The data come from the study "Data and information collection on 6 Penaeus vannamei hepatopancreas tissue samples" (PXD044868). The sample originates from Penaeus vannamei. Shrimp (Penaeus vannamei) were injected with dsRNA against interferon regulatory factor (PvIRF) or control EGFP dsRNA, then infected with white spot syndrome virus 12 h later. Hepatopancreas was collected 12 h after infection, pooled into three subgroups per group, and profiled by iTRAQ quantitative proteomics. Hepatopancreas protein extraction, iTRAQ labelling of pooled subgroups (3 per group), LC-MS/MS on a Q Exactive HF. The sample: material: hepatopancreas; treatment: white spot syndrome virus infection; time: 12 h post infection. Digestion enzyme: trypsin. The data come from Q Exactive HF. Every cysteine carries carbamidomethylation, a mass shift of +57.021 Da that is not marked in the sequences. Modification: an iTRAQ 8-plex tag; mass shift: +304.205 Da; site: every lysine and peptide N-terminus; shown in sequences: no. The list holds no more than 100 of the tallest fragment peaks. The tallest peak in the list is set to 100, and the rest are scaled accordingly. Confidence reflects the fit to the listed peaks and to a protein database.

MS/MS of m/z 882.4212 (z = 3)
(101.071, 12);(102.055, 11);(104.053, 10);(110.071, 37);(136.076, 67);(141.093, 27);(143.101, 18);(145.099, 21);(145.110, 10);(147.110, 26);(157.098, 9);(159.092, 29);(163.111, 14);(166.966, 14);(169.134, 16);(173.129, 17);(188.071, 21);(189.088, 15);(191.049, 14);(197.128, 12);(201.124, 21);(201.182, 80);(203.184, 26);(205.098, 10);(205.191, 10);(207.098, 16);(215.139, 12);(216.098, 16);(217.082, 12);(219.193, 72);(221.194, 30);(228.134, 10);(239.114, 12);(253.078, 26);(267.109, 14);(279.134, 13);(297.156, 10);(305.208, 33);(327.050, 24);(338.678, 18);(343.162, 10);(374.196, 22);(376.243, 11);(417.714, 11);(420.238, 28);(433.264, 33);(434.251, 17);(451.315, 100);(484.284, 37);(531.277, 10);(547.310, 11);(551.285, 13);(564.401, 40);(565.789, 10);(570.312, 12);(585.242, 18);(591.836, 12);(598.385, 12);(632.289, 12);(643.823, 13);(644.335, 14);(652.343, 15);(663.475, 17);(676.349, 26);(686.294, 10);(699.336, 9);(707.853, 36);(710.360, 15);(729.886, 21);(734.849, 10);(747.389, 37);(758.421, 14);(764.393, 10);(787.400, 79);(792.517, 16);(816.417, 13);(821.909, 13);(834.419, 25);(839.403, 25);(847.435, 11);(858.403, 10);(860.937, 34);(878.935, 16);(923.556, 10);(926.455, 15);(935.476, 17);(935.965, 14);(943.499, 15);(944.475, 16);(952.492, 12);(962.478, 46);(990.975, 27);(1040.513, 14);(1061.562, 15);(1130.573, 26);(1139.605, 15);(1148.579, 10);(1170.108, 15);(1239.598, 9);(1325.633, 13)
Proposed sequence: QNEASQVSITSTDFFTHENW, near certain, 99%
Mods: only the fixed ones; Molecular formula: C109[13C]7H169N30[15N]O40; Monoisotopic mass: 2644.2348 Da; Matched intensity: 19%; Cleavages seen: 11 of 19; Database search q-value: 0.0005; Measured neutral mass: 2644.242 Da; Order not shown by the fragments: I9-F15, H17-N19
Interpreted peaks: 205.10 = y1 +W, 585.24 = y4 +HEN, 686.29 = y5 +T, 433.26 = b1 +Q, 547.31 = b2 +N, 676.35 = b3 +E, 747.39 = b4 +A, 834.42 = b5 +S, 962.48 = b6 +Q, 1061.56 = b7 +V, 1148.58 = b8 +S, 816.42 = b5-H2O, 944.48 = b6-H2O, 1130.57 = b8-H2O, 101.07 = immonium Q, 102.06 = immonium E, 110.07 = immonium H, 159.09 = immonium W